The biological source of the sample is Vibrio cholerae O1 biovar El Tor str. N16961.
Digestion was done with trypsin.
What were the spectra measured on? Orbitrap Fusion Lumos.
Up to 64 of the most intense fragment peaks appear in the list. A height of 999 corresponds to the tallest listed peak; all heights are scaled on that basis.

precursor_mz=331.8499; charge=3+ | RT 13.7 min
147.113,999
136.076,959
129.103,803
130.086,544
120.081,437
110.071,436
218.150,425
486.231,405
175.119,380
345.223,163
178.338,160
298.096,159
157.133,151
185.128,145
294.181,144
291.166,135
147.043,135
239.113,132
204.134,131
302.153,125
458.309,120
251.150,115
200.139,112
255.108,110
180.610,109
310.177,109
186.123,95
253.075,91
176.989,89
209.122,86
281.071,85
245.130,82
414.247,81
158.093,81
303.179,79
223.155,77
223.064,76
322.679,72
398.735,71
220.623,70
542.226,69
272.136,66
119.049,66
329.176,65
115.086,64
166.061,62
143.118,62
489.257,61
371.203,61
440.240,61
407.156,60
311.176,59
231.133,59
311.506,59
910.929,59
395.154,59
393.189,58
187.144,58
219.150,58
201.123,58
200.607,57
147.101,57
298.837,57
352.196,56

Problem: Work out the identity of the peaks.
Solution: 129.103 = y1-18, 130.086 = y1-17, 136.076 = immonium Y, 147.113 = y1, 255.108 = b2-17, 272.136 = b2, 310.177 = y2, 371.203 = b3, 486.231 = b4

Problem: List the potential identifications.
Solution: DRVDVVYK
Reliability: 99%

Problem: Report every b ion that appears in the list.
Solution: b2, b3 and b4.